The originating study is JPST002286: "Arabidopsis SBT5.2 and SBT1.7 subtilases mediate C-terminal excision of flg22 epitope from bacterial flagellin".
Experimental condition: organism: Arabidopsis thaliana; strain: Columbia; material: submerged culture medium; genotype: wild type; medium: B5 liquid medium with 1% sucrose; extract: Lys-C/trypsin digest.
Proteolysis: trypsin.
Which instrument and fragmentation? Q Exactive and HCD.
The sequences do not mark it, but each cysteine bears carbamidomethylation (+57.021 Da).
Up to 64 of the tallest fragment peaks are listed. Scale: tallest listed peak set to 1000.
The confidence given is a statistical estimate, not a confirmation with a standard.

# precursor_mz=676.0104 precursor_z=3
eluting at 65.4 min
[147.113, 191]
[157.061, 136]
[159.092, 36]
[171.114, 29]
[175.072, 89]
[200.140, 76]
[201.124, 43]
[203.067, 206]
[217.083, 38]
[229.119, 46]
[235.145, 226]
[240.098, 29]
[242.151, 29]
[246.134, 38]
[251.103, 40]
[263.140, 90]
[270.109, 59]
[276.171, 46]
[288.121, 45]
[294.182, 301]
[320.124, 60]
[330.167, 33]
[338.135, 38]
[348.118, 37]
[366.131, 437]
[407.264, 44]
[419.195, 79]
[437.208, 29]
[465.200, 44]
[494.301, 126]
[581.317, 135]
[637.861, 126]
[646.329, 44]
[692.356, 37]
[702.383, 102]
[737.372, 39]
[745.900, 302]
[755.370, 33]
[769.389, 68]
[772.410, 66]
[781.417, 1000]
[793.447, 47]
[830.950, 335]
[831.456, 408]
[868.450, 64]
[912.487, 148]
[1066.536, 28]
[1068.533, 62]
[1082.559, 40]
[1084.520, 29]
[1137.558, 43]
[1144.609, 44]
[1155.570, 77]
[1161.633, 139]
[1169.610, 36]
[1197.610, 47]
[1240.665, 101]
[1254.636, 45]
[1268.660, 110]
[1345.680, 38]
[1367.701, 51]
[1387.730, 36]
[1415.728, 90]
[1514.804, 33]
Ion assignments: 147.113 [y1+ +K], 294.182 [y2+ +F], 407.264 [y3+ +L], 494.301 [y4+ +S], 793.447 [y7+ +GIE], 1161.633 [y10+ +PRD], 581.317 [y10++], 637.861 [y11++ +I], 702.383 [y12++ +E], 745.900 [y13++ +S], 781.417 [y14++ +A], 830.950 [y15++ +V], 912.487 [y16++ +Y], 203.067 [b2+ +SD], 366.131 [b3+ +Y], 465.200 [b4+ +V], 276.171 [y2-H2O+], 1144.609 [y10-NH3+], 772.410 [y14-H2O++], 348.118 [b3-H2O+], 175.072 [a2+], 338.135 [a3+], 437.208 [a4+], 171.114 [internal VA], 201.124 [internal SL], 217.083 [internal SE], 235.145 [internal YV-CO], 263.140 [internal YV], 270.109 [internal ASE-H2O], 288.121 [internal ASE], 330.167 [internal SEI], 831.456 [y15++ isotope]
ID: SDYVASEIPRDGIESLFK - very high
Elemental formula: C90H140N22O31
Intensity explained: 74%
Bonds covered: 12 of 17
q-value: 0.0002
Stretches of unproven order: S1-D2, P9-D11, G12-E14